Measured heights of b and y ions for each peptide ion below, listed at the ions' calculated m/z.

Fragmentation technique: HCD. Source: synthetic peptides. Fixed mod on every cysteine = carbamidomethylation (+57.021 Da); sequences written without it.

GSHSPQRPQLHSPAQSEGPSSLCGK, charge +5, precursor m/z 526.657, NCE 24
627.970  100 = b18+++
374.687  69 = y7++
651.313  57 = y6
536.938  51 = b15+++
565.948  44 = b16+++
564.281  42 = y5
805.387  39 = y8
403.197  32 = y8++
608.963  29 = b17+++
804.903  26 = b15++
494.252  24 = b14+++
477.249  22 = y4
748.366  22 = y7
740.874  19 = b14++
364.165  18 = y3
656.829  17 = b12++
613.313  11 = b11++
375.686  10 = b7++
438.222  7 = b12+++
369.152  7 = b4
204.134  5 = y2
941.451  5 = b18++
282.120  5 = b3
848.419  4 = b16++
750.364  3 = b7
282.644  3 = y5++
147.113  3 = y1
409.211  3 = b11+++
239.128  3 = y4++
544.783  2 = b10++
470.573  2 = b13+++
705.355  2 = b13++
659.309  2 = y13++
488.241  2 = b9++
689.331  2 = b20+++
934.430  2 = y9
145.061  1 = b2
575.264  1 = y11++

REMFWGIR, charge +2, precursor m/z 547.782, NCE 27
175.119  100 = y1
920.445  93 = b7
807.361  68 = b6
938.455  61 = y7
809.413  33 = y6
750.339  26 = b5
564.260  17 = b4
286.151  13 = b2
531.304  11 = y4
678.372  10 = y5
345.224  6 = y3

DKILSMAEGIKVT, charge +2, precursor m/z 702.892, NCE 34
244.129  100 = b2
357.213  80 = b3
347.229  45 = y3
470.297  20 = b4
219.134  15 = y2
935.487  15 = y9
1048.571  13 = y10
1058.555  8 = b10
945.471  8 = b9
517.334  7 = y5
717.414  5 = y7
120.066  5 = y1
643.363  5 = b12++
848.455  4 = y8
646.377  4 = y6
557.329  3 = b5
688.370  3 = b6
759.407  3 = b7
460.313  3 = y4
888.450  2 = b8
1161.655  2 = y11
645.378  1 = y12++
473.239  1 = b9++
593.829  1 = b11++
444.728  1 = b8++
1186.650  1 = b11
468.247  1 = y9++

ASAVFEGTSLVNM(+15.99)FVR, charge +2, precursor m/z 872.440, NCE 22
1139.588  100 = y10
682.334  91 = y5
781.403  72 = y6
1415.699  63 = y12
981.519  60 = y8
1268.630  58 = y11
329.182  56 = b4
708.353  47 = y12++
605.293  41 = b6
894.487  40 = y7
476.250  31 = b5
175.119  30 = y1
1082.566  28 = y9
1062.547  24 = b11
230.114  24 = b3
763.362  20 = b8
757.887  19 = y13++
421.256  18 = y3
568.291  15 = y4
963.478  14 = b10
662.314  13 = b7
850.394  11 = b9
274.187  10 = y2
1569.762  10 = b15
793.406  8 = y14++
1323.625  6 = b13
1470.693  4 = b14
634.819  4 = y11++
1176.589  3 = b12
1514.767  2 = y13
570.298  2 = y10++
836.922  1 = y15++
159.076  1 = b2
491.263  1 = y8++

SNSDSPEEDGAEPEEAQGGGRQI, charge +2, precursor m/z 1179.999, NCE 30
1141.560  100 = y11
587.326  31 = y6
786.422  21 = y8
1398.661  19 = y14
1270.602  19 = y12
715.385  14 = y7
915.464  11 = y9
1513.688  10 = y15
202.082  9 = b2
530.305  8 = y5
934.917  7 = y18++
1341.639  5 = y13
1868.826  5 = y18
491.173  5 = b5
473.283  5 = y4
1642.730  4 = y16
1218.439  4 = b12
404.141  3 = b4
846.311  3 = b8
416.262  3 = y3
1044.507  3 = y10
289.114  2 = b3
961.338  2 = b9
717.269  2 = b7
1089.397  2 = b11
1018.360  2 = b10
1771.773  1 = y17
588.226  1 = b6
260.160  1 = y2
1079.462  1 = y21++

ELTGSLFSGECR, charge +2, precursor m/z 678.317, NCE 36
755.314  100 = y6
608.246  68 = y5
1113.499  52 = y10
1012.452  50 = y9
868.398  41 = y7
335.150  32 = y2
955.430  26 = y8
521.214  24 = y4
243.134  18 = b2
175.119  12 = y1
464.192  2 = y3
488.235  2 = b5

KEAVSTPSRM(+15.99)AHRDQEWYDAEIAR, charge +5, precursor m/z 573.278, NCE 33
359.240  100 = y3
674.347  91 = y6
488.283  82 = y4
559.320  82 = y5
613.964  71 = b16+++
175.119  60 = y1
246.156  58 = y2
675.990  37 = b17+++
791.891  23 = b14++
768.687  22 = b19+++
792.366  19 = b20+++
837.410  18 = y7
656.327  13 = b12++
920.442  12 = b16++
730.345  12 = b18+++
428.250  9 = b4
258.145  9 = b2
570.950  9 = b15+++
329.182  9 = b3
616.330  8 = b6
783.366  7 = y19+++
734.378  6 = b13++
1013.482  6 = b17++
587.276  5 = y14+++
576.770  5 = y9++
528.263  5 = b14+++
280.164  5 = y5++
180.124  4 = y3++
688.322  3 = y16+++

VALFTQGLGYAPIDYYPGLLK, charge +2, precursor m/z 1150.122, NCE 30
527.355  100 = y5
1178.646  58 = y10
1469.767  43 = y13
1249.683  36 = y11
690.419  26 = y6
284.197  23 = b3
853.482  18 = y7
1639.873  16 = y15
171.113  13 = b2
1412.746  11 = y12
968.509  10 = y8
717.393  10 = b7
830.477  7 = b8
260.197  6 = y2
1582.852  6 = y14
660.372  6 = b6
1050.562  6 = b10
887.499  5 = b9
431.265  5 = b4
1121.599  5 = b11
532.313  5 = b5
1869.942  4 = b17
430.302  3 = y4
147.113  3 = y1
1868.979  2 = y17